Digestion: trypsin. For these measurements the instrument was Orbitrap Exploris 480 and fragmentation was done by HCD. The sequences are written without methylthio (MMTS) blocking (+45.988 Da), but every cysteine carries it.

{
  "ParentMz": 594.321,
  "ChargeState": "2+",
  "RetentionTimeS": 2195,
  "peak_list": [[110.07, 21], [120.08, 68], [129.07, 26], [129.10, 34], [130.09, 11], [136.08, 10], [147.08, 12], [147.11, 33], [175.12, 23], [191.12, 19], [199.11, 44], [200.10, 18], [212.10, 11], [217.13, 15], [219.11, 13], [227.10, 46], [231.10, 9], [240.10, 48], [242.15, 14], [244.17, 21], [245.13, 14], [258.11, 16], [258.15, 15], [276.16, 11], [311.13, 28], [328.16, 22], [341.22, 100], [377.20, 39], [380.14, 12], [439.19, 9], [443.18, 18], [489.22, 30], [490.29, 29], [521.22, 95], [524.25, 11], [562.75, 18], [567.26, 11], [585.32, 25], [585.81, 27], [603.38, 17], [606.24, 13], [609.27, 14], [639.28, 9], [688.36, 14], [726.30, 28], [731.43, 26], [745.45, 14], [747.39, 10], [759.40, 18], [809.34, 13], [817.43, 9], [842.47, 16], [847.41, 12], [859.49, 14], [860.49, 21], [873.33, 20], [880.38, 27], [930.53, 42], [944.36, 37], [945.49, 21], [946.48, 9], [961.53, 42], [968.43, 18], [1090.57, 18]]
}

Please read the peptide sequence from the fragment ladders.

Converting the precursor at m/z 594.321 (2+) to neutral mass gives 1186.627 Da.

Reading the y ions from the C-terminus, with water plus a proton (19.018) as the start:
y1 147.11: +128.09 = K
y2 276.16: +129.05 = E
y3 377.20: +101.04 = T
y4 490.29: +113.09 = L/I
y5 603.38: +113.09 = L/I
y6 731.43: +128.05 = Q
y7 859.49: +128.06 = Q
y8 930.53: +71.04 = A
From the last y ion to the whole peptide (MH+): 257.10 = a mass that would fit A + W, or E + Q

What the steps support is [gap 257.10]AQQLLTEK; they leave the rest open. L = Leu or Ile.

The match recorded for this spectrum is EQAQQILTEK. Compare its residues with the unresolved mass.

257.10 Da is EQ, whose residues add up to 257.101.
The whole peptide comes to 1186.619 Da, against 1186.627 measured.

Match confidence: firm, 99%
Ions assigned: [(147.11, "y1"), (276.16, "y2"), (377.20, "y3"), (490.29, "y4"), (603.38, "y5"), (731.43, "y6"), (859.49, "y7"), (930.53, "y8"), (258.11, "b2"), (129.10, "y1-H2O"), (130.09, "y1-NH3"), (258.15, "y2-H2O"), (842.47, "y7-NH3"), (240.10, "b2-H2O"), (311.13, "b3-H2O"), (439.19, "b4-H2O"), (567.26, "b5-H2O"), (585.32, "precursor-H2O++"), (585.81, "precursor-NH3++")]